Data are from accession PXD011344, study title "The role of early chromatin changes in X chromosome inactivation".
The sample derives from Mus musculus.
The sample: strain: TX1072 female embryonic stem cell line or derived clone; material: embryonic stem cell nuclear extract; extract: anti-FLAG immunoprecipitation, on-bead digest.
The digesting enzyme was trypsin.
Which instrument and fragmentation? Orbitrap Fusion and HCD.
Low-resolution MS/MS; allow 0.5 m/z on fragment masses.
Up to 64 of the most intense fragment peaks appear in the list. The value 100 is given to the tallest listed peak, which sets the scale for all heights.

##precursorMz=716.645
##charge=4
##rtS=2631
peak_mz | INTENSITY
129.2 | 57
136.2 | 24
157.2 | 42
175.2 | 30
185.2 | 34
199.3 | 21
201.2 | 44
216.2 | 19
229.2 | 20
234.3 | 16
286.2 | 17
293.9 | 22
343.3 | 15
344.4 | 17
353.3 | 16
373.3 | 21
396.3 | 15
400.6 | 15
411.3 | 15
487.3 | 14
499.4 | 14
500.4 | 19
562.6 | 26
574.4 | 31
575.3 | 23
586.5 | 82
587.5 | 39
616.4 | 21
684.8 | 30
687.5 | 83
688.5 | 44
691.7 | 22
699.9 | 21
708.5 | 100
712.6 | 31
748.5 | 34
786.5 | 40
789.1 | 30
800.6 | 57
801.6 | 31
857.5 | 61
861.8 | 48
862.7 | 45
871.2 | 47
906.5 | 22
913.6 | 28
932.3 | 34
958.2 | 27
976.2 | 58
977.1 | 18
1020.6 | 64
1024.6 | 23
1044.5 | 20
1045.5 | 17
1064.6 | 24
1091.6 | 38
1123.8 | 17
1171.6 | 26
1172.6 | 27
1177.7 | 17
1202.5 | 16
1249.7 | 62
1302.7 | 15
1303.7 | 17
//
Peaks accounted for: 687.5 y6, 586.5 y5, 976.2 b19²⁺, 800.6 y7, 688.5 y6 isotope, 157.2 y1-H2O, 587.5 y5 isotope, 748.5 b14²⁺, 801.6 y7 isotope, 789.1 y22³⁺, 684.8 y13²⁺, 175.2 y1, 913.6 y8, 562.6 y10²⁺, 293.9 y5²⁺, 199.3 b2, 500.4 b5, 1123.8 y10, 286.2 b3, 344.4 y6²⁺
Peptide call: TPSITPQQDRTAQASASPLILTPSVKR - very high, 99%
Modifications: none; Theoretical neutral mass: 2862.5563 Da; Explained intensity: 36%; Bond coverage: 10 of 26; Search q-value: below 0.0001; Source protein: Rho GTPase-activating protein 11A (Arhgap11a, Q80Y19); Location: 301-327; Taxon: Mus musculus